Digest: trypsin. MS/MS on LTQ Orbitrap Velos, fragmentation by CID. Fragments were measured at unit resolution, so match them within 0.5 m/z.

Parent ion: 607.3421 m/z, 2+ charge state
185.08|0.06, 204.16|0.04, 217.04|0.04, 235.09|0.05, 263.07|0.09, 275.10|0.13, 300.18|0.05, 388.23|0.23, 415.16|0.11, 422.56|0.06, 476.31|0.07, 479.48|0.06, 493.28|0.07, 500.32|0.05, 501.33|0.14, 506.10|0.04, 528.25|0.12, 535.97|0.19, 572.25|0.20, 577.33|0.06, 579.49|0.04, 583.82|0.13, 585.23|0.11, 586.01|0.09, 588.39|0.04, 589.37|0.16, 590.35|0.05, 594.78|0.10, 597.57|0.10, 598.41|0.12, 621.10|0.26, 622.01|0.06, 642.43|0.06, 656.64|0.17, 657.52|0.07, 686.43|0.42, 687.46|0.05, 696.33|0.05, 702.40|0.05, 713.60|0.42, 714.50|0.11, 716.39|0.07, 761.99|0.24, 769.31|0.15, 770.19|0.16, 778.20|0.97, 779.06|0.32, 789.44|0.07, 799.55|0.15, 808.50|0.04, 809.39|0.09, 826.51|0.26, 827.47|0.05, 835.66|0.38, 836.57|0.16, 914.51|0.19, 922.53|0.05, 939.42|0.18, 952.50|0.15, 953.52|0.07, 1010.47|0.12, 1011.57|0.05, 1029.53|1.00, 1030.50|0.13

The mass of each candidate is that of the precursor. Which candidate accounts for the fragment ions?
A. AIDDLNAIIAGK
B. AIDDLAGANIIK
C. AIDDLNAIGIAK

It is A, AIDDLNAIIAGK.

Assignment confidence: secure
Ions assigned:
1029.53,y10
713.60,b7
686.43,y7
826.51,b8
388.23,y4
572.25,y6
914.51,y9
939.42,b9
799.55,y8
501.33,y5
1030.50,y10 isotope
275.10,y3
528.25,b5
1010.47,b10
598.41,precursor-H2O++
714.50,b7 isotope
415.16,b4
809.39,b8-NH3
642.43,b6
185.08,b2
300.18,b3
696.33,b7-NH3
500.32,a5
827.47,b8 isotope
687.46,y7 isotope
922.53,b9-NH3
808.50,b8-H2O
204.16,y2